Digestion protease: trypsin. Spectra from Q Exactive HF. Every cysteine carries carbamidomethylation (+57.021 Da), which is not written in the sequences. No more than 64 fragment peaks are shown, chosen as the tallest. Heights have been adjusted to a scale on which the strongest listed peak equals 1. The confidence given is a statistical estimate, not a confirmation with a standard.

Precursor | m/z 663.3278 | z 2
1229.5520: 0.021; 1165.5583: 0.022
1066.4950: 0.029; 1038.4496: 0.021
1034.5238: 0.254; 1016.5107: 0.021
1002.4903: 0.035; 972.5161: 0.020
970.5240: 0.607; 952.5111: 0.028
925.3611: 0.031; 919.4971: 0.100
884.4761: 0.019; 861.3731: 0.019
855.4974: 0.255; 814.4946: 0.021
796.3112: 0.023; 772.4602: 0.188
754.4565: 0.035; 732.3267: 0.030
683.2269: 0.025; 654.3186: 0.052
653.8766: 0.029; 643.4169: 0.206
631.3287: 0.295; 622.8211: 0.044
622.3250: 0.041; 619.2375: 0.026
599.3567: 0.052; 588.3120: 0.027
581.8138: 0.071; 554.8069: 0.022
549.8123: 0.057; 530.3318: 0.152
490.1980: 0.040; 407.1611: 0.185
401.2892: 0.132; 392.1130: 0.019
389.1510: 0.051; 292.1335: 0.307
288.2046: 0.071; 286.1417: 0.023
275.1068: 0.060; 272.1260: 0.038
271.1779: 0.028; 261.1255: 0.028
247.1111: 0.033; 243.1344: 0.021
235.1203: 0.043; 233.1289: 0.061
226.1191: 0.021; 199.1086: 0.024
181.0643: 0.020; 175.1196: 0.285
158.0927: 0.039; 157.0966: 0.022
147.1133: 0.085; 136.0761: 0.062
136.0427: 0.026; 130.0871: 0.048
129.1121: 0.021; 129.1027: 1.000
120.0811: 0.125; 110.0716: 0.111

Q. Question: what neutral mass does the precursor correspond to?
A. In daltons, 1324.641, from (m/z − 1.00728) × 2.

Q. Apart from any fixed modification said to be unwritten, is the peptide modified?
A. Yes. To be listed: dioxidation on M1 and oxidation on M4.

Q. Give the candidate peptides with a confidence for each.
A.
1. M(+31.99)KDM(+15.99)ELELLR (90%)

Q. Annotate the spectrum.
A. 136.0427 = a1, 158.0927 = y1-NH3, 175.1196 = y1, 271.1779 = y2-NH3, 275.1068 = b2-NH3, 288.2046 = y2, 292.1335 = b2, 389.1510 = b3-H2O, 392.1130 = internal DM(+15.99)E, 401.2892 = y3, 407.1611 = b3, 490.1980 = b4-CH4SO, 530.3318 = y4, 549.8123 = y9-CH4SO^2+, 581.8138 = y9^2+, 619.2375 = b5-CH4SO, 631.3287 = prec-CH4SO^2+, 643.4169 = y5, 654.3186 = prec-H2O^2+, 732.3267 = b6-CH4SO, 772.4602 = y6, 855.4974 = y7-CH4SO, 861.3731 = b7-CH4SO, 919.4971 = y7, 925.3611 = b7, 970.5240 = y8-CH4SO, 1016.5107 = y8-H2O, 1034.5238 = y8, 1038.4496 = b8

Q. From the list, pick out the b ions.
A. b2, b3, b7 and b8.

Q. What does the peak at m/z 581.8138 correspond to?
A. At m/z 581.8138 the ion is y9^2+, which denotes the last 9 residues (KDMELELLR), charge 2+.